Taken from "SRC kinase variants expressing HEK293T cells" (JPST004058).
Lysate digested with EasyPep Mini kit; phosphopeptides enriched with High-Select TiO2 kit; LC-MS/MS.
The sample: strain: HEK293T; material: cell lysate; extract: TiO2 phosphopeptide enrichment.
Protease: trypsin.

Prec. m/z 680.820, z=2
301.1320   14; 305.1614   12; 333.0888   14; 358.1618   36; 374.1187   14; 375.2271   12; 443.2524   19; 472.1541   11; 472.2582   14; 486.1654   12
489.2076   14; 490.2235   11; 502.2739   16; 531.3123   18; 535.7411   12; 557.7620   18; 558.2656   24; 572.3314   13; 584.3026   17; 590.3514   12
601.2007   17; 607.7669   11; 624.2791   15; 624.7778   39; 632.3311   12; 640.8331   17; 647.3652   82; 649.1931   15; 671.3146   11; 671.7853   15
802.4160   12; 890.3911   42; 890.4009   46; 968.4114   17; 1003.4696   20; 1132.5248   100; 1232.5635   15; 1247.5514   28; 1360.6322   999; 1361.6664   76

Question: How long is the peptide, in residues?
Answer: 10 residues.

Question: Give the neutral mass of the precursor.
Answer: The m/z less the proton mass (1.00728), all multiplied by 2, is 1359.625 Da.

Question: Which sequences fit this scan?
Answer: LDELY(ph)GTWRK 99%

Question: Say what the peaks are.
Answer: 358.1618 (b(3)), 486.1654 (int(ELY(ph))), 557.7620 (y(8)-H2O²⁺), 558.2656 (y(8)-H2O²⁺ M+1), 572.3314 (y(4)-H2O), 607.7669 (b(9)²⁺), 624.2791 (y(9)²⁺), 647.3652 (y(5)), 890.3911 (y(6)), 1003.4696 (y(7)), 1132.5248 (y(8)), 1247.5514 (y(9)), 1360.6322 (prec)

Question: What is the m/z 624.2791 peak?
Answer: You are looking at y(9)²⁺ at m/z 624.2791, which corresponds to the last 9 residues (DELYGTWRK), charge 2+.

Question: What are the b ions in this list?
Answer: b3 and b9.

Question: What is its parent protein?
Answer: Large ribosomal subunit protein uL4 (RPL4, P36578), residues 260 to 269.